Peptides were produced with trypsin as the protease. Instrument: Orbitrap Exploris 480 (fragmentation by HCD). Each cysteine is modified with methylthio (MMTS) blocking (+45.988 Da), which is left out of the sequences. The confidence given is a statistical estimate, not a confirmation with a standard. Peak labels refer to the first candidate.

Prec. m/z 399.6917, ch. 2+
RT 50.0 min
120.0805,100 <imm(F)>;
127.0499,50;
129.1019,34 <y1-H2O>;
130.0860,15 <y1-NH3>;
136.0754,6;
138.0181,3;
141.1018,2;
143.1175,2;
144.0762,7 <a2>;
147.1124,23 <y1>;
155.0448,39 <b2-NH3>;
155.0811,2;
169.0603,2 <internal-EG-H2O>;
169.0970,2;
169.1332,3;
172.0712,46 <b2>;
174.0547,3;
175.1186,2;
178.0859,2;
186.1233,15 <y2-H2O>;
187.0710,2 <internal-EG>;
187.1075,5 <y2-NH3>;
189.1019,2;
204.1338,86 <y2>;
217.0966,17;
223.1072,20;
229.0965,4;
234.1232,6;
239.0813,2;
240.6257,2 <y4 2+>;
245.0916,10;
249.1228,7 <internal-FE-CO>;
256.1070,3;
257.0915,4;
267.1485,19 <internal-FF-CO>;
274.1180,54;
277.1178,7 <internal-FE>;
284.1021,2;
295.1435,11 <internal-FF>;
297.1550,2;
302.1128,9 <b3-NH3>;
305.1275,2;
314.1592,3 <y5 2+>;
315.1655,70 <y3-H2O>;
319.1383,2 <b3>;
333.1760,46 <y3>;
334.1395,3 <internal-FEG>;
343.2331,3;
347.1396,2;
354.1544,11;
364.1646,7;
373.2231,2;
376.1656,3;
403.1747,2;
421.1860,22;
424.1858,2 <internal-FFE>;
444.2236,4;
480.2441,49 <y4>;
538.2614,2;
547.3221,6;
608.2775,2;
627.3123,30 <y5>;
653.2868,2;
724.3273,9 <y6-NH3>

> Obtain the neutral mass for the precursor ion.
Applying (m/z − 1.00728) × 2 yields 797.369 Da.

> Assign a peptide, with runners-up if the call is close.
GNFFEGK
P(correct): 0.98
Close rivals: n/a

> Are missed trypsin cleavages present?
Zero missed sites.

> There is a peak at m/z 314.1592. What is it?
That's y5 2+ at m/z 314.1592, in other words the last 5 residues (FFEGK), charge 2+.

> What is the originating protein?
Ribulose bisphosphate carboxylase/oxygenase activase, chloroplastic (AXG93_3242s1460, A0A176WIP6), residues 434 to 440.

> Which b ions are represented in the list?
b2 and b3.